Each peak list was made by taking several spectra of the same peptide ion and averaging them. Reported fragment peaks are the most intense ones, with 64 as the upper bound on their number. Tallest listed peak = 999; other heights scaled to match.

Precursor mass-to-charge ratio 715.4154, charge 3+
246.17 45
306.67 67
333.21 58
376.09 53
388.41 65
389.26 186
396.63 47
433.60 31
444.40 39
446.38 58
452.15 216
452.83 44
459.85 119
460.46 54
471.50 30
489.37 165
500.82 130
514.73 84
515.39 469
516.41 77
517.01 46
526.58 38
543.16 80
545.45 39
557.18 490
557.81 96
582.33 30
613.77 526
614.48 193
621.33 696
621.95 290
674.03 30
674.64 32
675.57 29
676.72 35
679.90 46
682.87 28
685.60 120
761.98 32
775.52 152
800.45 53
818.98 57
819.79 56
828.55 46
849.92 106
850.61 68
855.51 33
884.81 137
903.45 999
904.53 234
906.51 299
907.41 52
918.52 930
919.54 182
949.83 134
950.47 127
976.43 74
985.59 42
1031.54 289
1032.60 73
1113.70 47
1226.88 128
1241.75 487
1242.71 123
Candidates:
#1 [TMT6plex]-TLAPYQPILPFEVLSAR (99%)
Formula: C99[13C]4H163N22[15N]O26 | Explained intensity: 72% | Backbone bonds with an ion: 12 of 16
Peak annotations: y2 246.17, y3 333.21, b2 444.40, y4 446.38, y8++ 459.85, b7++ 500.82, b3 515.39, y5 545.45, b8++ 557.18, b9++ 613.77, y11++ 621.33, y12++ 685.60, b5 775.52, b12++ 800.45, b13++ 849.92, b6 903.45, b6 M+1 904.53, b14++ 906.51, y8 918.52, y8 M+1 919.54, b15++ 950.47, b16++ 985.59, y9 1031.54, y9 M+1 1032.60, b8 1113.70, b9 1226.88, y11 1241.75, y11 M+1 1242.71

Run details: The biological material was derived from Zea mays. Tandem mass spectra were obtained by CID. Low-resolution MS/MS; allow 0.5 m/z on fragment masses.